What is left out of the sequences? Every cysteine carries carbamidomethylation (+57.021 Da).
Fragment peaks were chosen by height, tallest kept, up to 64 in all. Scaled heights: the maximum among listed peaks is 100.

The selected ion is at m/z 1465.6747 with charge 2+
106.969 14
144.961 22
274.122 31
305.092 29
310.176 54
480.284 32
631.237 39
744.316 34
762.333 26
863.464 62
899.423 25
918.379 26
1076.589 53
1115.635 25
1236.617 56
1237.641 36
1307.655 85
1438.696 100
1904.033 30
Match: VGMGCGSICITQEVMACGRPQGTAVYK
Reliability: 90%
Also possible: none close
Precursor mass error: -1.0 ppm | Matched intensity: 77% | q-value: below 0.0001 | Observed mass: 2929.335 Da
Assignments: 274.122 internal IC, 305.092 internal CGS, 310.176 y2, 480.284 y4, 631.237 b7-18, 744.316 b8-18, 762.333 b8, 863.464 y8, 1076.589 y10, 1236.617 y11, 1307.655 y12, 1438.696 y13

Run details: The sample comes from Homo sapiens. Conditions of this sample: strain: HCCLM3; material: cells; treatment: ionizing irradiation; extract: CRTC2 pull-down, tryptic digest. The protein sample was treated with trypsin for digestion. Acquired on Orbitrap Eclipse with HCD.